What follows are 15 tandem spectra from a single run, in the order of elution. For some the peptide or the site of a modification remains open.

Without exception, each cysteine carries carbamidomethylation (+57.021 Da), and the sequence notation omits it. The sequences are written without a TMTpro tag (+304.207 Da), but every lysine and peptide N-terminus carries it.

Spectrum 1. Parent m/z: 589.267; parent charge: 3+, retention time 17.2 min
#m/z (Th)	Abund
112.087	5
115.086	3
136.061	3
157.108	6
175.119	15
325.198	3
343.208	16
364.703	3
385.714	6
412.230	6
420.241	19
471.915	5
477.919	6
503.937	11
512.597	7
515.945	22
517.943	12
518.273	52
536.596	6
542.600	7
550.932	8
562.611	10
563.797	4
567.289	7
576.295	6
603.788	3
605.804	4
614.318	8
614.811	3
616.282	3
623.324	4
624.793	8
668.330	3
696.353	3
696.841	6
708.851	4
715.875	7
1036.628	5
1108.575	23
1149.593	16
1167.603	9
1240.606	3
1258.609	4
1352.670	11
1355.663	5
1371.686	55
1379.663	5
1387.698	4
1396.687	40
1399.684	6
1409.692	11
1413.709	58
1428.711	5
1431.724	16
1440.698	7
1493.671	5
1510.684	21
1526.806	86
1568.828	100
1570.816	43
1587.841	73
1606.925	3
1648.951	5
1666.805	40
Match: DGHRY(+79.97)SRS(+79.97)PAR
Confidence: tentative
Other possibilities: DGHRYS(+79.97)RS(+79.97)PAR (tentative)
The site of the modification is ambiguous.
Protein: CLK4-associating serine/arginine rich protein (Clasrp, Q8CFC7)
Labelled peaks, assuming the first: 420.241 b1+; 343.208 y3+; 175.119 y1+; 614.318 b3+; 624.793 y10-H3PO4++; 385.714 b4++; 412.230 y4-H3PO4+; 157.108 y1-H2O+; 112.087 immonium R-NH3; 325.198 y3-H2O+

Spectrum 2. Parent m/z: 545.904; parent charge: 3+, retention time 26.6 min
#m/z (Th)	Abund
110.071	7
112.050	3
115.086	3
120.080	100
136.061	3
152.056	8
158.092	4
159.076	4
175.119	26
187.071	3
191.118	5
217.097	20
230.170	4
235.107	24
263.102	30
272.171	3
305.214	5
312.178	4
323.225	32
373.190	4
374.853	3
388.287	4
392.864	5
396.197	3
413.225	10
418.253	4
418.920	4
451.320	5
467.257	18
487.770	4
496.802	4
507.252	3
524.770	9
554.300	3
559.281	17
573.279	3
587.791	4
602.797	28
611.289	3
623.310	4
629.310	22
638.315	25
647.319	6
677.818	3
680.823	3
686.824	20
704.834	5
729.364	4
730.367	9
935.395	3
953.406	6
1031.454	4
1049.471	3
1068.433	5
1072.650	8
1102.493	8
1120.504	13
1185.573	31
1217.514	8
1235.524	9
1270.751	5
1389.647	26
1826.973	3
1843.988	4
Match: FDASS(+79.97)DSETHR
Confidence: doubtful
Other possibilities: FDAS(+79.97)SDSETHR (doubtful)
The site of the modification is ambiguous.
Labelled peaks, assuming the first: 120.080 immonium F; 175.119 y1+; 629.310 y5+; 413.225 y3+; 110.071 immonium H; 305.214 tag ion; 312.178 y2+; 158.092 y1-NH3+; 611.289 y5-H2O+; 396.197 y3-NH3+

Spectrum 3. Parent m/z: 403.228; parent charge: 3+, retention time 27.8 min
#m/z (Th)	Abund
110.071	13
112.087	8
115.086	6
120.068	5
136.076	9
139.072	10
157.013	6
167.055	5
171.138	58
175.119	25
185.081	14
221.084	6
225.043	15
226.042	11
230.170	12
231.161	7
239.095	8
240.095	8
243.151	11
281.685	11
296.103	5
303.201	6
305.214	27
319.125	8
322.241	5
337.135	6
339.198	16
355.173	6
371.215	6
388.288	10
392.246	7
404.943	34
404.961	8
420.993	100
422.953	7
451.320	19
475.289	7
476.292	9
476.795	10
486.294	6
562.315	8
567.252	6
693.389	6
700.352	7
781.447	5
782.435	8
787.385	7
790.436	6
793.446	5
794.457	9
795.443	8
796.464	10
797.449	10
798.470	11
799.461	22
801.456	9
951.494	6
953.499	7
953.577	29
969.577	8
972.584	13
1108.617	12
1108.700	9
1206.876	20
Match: none found

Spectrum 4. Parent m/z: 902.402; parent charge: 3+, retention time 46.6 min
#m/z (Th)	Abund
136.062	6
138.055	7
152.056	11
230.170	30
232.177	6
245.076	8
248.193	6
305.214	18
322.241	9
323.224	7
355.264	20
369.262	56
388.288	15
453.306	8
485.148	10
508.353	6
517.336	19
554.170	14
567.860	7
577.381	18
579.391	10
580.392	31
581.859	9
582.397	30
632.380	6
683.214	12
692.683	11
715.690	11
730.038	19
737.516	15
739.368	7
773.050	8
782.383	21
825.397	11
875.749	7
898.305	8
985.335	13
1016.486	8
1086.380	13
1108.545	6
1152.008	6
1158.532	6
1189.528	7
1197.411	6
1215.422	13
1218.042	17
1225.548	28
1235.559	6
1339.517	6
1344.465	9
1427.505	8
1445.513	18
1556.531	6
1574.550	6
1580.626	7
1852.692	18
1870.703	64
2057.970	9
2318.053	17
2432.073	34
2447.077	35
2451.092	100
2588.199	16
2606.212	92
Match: not identified

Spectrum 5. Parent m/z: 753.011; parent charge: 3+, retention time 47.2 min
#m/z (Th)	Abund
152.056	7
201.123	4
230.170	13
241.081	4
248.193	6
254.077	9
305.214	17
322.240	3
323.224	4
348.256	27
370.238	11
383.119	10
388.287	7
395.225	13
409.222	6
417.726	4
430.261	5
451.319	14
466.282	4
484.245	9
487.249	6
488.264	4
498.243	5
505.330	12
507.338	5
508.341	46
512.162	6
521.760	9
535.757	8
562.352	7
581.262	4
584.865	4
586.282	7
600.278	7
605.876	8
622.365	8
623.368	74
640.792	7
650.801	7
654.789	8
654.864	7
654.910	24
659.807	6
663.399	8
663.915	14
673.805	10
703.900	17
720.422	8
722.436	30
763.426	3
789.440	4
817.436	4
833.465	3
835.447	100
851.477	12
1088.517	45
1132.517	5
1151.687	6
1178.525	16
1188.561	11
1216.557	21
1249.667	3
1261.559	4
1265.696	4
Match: not identified

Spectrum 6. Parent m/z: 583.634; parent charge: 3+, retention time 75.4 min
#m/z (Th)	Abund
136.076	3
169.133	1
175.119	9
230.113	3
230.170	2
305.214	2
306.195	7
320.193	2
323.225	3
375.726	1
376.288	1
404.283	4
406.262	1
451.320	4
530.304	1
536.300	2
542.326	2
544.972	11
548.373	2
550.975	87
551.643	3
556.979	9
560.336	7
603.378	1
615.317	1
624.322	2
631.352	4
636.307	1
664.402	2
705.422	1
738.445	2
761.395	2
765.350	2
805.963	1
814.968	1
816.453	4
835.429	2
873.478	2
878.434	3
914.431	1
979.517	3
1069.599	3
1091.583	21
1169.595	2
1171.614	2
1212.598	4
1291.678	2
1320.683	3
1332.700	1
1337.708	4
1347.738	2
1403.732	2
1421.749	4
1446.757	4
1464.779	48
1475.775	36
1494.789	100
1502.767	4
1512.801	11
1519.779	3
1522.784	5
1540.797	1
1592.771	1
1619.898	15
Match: unidentified

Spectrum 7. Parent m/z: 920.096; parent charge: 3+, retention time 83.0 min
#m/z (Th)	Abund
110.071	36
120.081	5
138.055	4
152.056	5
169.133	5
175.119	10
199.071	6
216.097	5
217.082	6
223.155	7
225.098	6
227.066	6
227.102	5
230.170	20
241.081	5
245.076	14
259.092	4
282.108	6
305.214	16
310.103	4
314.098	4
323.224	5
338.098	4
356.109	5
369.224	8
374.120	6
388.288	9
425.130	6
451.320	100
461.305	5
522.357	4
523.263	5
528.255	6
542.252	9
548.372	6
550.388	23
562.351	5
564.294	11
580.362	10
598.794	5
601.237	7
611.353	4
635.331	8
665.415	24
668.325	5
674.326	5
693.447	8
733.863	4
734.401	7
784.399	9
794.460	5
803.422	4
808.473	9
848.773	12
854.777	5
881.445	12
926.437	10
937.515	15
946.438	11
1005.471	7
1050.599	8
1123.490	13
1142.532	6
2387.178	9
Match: GSDAVS(+79.97)ETS(+79.97)SVSHIEDLEK
Confidence: doubtful
Other possibilities: GSDAVS(+79.97)ETSS(+79.97)VSHIEDLEK (doubtful); GSDAVS(+79.97)ETSSVS(+79.97)HIEDLEK (doubtful); GSDAVS(+79.97)ET(+79.97)SSVSHIEDLEK (doubtful)
The site of the modification is ambiguous.
Labelled peaks, assuming the first: 451.320 y1+; 110.071 immonium H; 305.214 tag ion; 937.515 y5+; 564.294 b3+; 580.362 y2+; 808.473 y4+; 635.331 b4+; 693.447 y3+; 1050.599 y6+; 734.401 b5+; 562.351 y2-H2O+; 803.422 b6-H3PO4+

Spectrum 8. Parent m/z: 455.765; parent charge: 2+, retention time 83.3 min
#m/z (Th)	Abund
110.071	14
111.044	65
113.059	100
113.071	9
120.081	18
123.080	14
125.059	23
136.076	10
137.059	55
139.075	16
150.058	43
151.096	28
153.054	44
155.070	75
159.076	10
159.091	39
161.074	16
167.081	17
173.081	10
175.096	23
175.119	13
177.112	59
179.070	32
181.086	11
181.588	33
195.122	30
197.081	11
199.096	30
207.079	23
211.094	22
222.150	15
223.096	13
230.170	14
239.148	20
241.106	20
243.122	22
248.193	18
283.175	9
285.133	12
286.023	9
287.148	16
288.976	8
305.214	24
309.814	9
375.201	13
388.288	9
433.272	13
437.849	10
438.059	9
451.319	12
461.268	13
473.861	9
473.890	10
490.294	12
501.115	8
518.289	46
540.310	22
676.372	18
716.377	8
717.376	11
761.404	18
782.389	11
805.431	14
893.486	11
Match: no confident match

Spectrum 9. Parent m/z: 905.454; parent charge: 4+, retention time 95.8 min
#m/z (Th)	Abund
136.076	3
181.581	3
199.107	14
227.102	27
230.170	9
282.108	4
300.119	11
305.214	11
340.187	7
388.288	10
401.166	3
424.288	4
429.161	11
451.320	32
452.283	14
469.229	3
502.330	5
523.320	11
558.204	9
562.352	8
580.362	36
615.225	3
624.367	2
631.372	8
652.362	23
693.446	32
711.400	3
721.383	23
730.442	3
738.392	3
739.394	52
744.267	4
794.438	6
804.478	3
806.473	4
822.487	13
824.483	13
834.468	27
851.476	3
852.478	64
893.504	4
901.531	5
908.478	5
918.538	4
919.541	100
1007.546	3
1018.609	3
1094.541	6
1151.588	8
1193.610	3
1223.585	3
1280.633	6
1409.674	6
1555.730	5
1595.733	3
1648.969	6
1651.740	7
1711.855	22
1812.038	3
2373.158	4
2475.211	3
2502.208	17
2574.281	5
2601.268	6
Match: FAESLPSDEEGENYS(+79.97)KEVPEIEK
Confidence: confident
Calculated mass: 3617.7848 Da
Intensity explained: 79%
Protein: Proenkephalin-A (Penk, P22005)
Labelled peaks: 919.541 y5+; 852.478 b5+; 739.394 b4+; 580.362 y2+; 693.446 y3+; 451.320 y1+; 227.102 internal-PE; 834.468 b5-H2O+; 652.362 b3+; 721.383 b4-H2O+; 199.107 internal-PE-CO; 452.283 b1+; 824.483 a5+; 822.487 y4+; 523.320 b2+; 429.161 internal-PSDE; 300.119 internal-PSD; 305.214 tag ion; 558.204 internal-PSDEE; 1151.588 b8+; 562.352 y2-H2O+; 340.187 internal-PEI; 1648.969 y9-H3PO4+; 1409.674 b10+; 1280.633 b9+; 901.531 y5-H2O+; 282.108 internal-PSD-H2O; 424.288 a1+; 136.076 immonium Y; 1018.609 y6+; 804.478 y4-H2O+; 711.400 a4+; 469.229 internal-PEIE; 1595.733 b12+; 615.225 internal-PSDEEG; 1812.038 y10-H3PO4+; 624.367 a3+

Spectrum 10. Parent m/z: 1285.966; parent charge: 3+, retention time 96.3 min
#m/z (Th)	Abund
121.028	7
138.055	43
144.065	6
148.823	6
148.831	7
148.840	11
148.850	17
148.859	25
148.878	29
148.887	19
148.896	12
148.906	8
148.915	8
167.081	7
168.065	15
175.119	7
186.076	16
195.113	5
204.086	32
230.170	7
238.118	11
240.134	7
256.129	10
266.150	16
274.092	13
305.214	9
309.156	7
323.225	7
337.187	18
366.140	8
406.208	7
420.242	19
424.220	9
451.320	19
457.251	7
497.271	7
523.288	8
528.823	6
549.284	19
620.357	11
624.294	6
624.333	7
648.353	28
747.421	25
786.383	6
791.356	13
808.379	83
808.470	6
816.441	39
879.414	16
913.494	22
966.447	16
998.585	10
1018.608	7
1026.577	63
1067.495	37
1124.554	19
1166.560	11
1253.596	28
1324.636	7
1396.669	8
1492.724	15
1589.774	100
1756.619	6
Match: DEVVS(+79.97)PLPSALQGSSGSLSAPPAASVTSAPSTSSSSR
Confidence: confident
Calculated mass: 3854.8747 Da
Intensity explained: 64%
Protein: 7SK snRNA methylphosphate capping enzyme (Mepce, Q8K3A9)
Labelled peaks: 1589.774 y17+; 808.379 y8+; 1026.577 b7-H3PO4+; 816.441 b5-H3PO4+; 1067.495 y11+; 648.353 b3+; 1253.596 y13+; 747.421 b4+; 913.494 b6-H3PO4+; 549.284 b2+; 1124.554 b7+; 420.242 b1+; 337.187 internal-APPA; 966.447 y10+; 266.150 internal-APP; 879.414 y9+; 1492.724 y16+; 791.356 y8-NH3+; 238.118 internal-PSA-H2O; 1166.560 y12+; 620.357 a3+; 256.129 internal-PSA; 424.220 internal-PPAAS; 305.214 tag ion; 366.140 internal-VVS(+79.97); 523.288 internal-PPAASV; 240.134 internal-PAA; 497.271 internal-PSALQ; 175.119 y1+; 1324.636 y14+; 786.383 y17-H2O++; 624.294 y6+; 195.113 internal-PP

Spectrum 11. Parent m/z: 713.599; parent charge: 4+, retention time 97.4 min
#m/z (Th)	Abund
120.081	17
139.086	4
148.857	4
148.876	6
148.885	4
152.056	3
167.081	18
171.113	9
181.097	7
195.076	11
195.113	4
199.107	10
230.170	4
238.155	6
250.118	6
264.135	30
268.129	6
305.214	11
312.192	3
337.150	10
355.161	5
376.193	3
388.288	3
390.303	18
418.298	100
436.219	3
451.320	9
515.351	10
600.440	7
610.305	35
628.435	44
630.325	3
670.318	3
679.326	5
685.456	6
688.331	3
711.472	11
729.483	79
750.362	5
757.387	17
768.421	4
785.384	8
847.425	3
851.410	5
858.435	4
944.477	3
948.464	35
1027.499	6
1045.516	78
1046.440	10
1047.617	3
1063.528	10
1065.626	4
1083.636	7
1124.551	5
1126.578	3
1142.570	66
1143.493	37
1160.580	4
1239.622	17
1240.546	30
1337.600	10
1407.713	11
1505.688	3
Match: IPITPTSSFVS(+79.97)PPPPTAS(+79.97)PHSNR
Confidence: fairly confident
Other possibilities: IPITPTS(+79.97)SFVSPPPPTAS(+79.97)PHSNR (doubtful); IPITPTSS(+79.97)FVSPPPPTAS(+79.97)PHSNR (doubtful)
The site of the modification is ambiguous.
Calculated mass: 2850.3679 Da
Intensity explained: 75%
Protein: Interferon regulatory factor 2-binding protein 2 (Irf2bp2, E9Q1P8)
Labelled peaks, assuming the first: 418.298 b1+; 729.483 b4+; 1045.516 y10-H3PO4+; 1142.570 y11-H3PO4+; 628.435 b3+; 1143.493 y10+; 610.305 y5+; 948.464 y9-H3PO4+; 1240.546 y11+; 390.303 a1+; 1239.622 y12-H3PO4+; 120.081 immonium F; 305.214 tag ion; 711.472 b4-H2O+; 515.351 b2+; 199.107 internal-TP; 1337.600 y12+; 1046.440 y9+; 171.113 internal-TP-CO; 181.097 internal-TP-H2O; 600.440 a3+; 1083.636 b8-H2O+; 750.362 y7-H3PO4+; 851.410 y8-H3PO4+; 679.326 y6-H3PO4+; 195.113 internal-PP; 1505.688 y14-H3PO4+; 376.193 y3+; 312.192 internal-PIT

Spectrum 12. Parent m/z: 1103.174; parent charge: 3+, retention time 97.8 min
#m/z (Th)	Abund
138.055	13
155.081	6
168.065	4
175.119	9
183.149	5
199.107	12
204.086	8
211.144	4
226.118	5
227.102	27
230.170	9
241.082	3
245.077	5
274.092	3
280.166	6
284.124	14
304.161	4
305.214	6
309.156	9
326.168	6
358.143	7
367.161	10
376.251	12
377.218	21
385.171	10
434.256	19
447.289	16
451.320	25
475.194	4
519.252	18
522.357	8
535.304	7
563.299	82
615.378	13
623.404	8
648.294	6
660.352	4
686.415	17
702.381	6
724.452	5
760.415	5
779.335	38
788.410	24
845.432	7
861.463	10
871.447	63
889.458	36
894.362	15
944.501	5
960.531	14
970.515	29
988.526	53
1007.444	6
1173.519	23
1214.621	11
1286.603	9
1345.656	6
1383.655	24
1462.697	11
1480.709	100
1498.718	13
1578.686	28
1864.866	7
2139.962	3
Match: EEPQTVPEMPGETPPLS(+79.97)PIDMESQER
Confidence: confident
Calculated mass: 3306.4998 Da
Intensity explained: 76%
Protein: Transcription factor Jun (Jun, P05627)
Labelled peaks: 1480.709 y13-H3PO4+; 563.299 b2+; 871.447 b5-H2O+; 988.526 b6+; 779.335 y6+; 889.458 b5+; 970.515 b6-H2O+; 1578.686 y13+; 227.102 internal-EP; 788.410 b4+; 1383.655 y12-H3PO4+; 1173.519 y10-H3PO4+; 434.256 b1+; 519.252 y4+; 894.362 y7+; 284.124 internal-PGE; 960.531 a6+; 199.107 internal-TP; 1214.621 b8+; 385.171 internal-PGET; 861.463 a5+; 1286.603 y11-H3PO4+; 175.119 y1+; 358.143 internal-PEM; 1864.866 y17-H3PO4+; 535.304 a2+; 648.294 y5+; 155.081 internal-PG; 305.214 tag ion; 1007.444 y8+; 1345.656 b9+; 326.168 internal-VPE; 226.118 internal-PQ; 183.149 internal-PL-CO; 760.415 a4+; 475.194 internal-PPLS(+79.97); 660.352 b3+; 211.144 internal-PL; 304.161 y2+

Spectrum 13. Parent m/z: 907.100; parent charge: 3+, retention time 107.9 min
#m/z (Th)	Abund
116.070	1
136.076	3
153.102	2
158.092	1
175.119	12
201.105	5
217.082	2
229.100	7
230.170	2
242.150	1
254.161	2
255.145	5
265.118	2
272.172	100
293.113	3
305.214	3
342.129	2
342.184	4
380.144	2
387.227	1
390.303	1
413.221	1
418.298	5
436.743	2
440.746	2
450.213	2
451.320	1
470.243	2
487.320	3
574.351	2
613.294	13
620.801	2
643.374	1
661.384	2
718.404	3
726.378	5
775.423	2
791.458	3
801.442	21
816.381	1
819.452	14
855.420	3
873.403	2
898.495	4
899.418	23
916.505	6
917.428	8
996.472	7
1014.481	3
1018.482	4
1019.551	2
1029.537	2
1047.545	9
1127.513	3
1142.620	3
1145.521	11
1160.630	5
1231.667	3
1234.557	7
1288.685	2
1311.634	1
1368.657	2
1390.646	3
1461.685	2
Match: LS(+79.97)SSGTPMLAGVSEYELPEDPR
Confidence: tentative
Other possibilities: LSS(+79.97)SGTPMLAGVSEYELPEDPR (doubtful); LSSS(+79.97)GTPMLAGVSEYELPEDPR (doubtful)
The site of the modification is ambiguous.
Protein: Fibroblast growth factor receptor 1 (Fgfr1, P16092)
Labelled peaks, assuming the first: 272.172 y2+; 899.418 b6-H2O+; 819.452 b6-H3PO4+; 613.294 y5+; 175.119 y1+; 1145.521 b8+; 1047.545 b8-H3PO4+; 917.428 b6+; 1234.557 y10+; 229.100 internal-PM; 996.472 b7-H2O+; 916.505 b7-H3PO4+; 726.378 y6+; 1160.630 b9-H3PO4+; 255.145 y2-NH3+; 201.105 internal-PM-CO; 418.298 b1+; 342.184 internal-PML; 1018.482 y8+; 1390.646 y12+; 718.404 b5-H3PO4+; 855.420 y7+; 1014.481 b7+; 487.320 b2-H3PO4+; 136.076 immonium Y; 1127.513 b8-H2O+; 1231.667 b10-H3PO4+; 293.113 internal-EY; 305.214 tag ion; 661.384 b4-H3PO4+; 342.129 internal-PED; 1288.685 b11-H3PO4+; 254.161 y2-H2O+; 574.351 b3-H3PO4+; 217.082 internal-SE; 470.243 internal-PMLAG; 1461.685 y13+; 1368.657 b11-H2O+; 380.144 internal-SEY; 265.118 internal-EY-CO; 413.221 internal-PMLA; 816.381 b5+; 242.150 internal-LAG; 390.303 a1+; 1311.634 b10-H2O+; 158.092 y1-NH3+

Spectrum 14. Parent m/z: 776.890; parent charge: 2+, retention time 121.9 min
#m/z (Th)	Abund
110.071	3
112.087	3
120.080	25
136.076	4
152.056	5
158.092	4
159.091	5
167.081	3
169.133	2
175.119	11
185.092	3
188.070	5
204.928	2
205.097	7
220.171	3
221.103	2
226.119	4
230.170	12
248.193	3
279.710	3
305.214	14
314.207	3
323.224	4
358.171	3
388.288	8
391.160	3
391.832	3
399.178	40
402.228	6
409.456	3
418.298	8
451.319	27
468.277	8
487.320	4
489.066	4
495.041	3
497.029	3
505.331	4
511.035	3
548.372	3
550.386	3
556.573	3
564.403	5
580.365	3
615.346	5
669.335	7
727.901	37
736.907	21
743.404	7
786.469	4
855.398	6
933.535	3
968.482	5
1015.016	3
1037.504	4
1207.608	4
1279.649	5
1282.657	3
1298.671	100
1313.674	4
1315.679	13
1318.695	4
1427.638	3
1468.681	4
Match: LS(+79.97)LGEFFAER
Confidence: fairly confident
Calculated mass: 1551.7659 Da
Intensity explained: 27%
Protein: Centrosomal protein 192 (Cep192, E9Q4Y4)
Labelled peaks: 727.901 p-H3PO4++; 120.080 immonium F; 305.214 tag ion; 175.119 y1+; 418.298 b1+; 669.335 y5+; 855.398 y7+; 968.482 y8+; 1037.504 y9-H3PO4+; 158.092 y1-NH3+; 786.469 b5-H3PO4+; 487.320 b2-H3PO4+; 933.535 b6-H3PO4+; 112.087 immonium R-NH3; 358.171 y3-NH3+

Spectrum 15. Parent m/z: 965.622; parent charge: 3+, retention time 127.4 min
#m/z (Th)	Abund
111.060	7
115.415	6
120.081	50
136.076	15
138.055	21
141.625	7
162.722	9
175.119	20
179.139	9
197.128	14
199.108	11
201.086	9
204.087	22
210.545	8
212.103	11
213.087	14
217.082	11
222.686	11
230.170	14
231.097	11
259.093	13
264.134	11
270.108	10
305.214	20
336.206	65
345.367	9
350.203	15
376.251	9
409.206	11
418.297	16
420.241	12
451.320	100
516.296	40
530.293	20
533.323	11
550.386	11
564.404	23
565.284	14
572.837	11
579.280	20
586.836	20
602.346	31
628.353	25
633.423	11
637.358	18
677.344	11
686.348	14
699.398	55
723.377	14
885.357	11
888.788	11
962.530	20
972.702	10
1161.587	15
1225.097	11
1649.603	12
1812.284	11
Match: no reliable match

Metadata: Taxonomy: Mus musculus. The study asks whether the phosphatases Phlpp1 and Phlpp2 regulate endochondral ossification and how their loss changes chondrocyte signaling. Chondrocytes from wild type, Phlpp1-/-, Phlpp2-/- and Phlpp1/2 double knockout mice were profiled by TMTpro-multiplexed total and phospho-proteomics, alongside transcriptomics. Recorded for this sample: material: chondrocytes; extract: phosphopeptide enriched (Fe-NTA); fraction: 04. The proteins underwent trypsin digestion. The measurements were made on Orbitrap Fusion Lumos.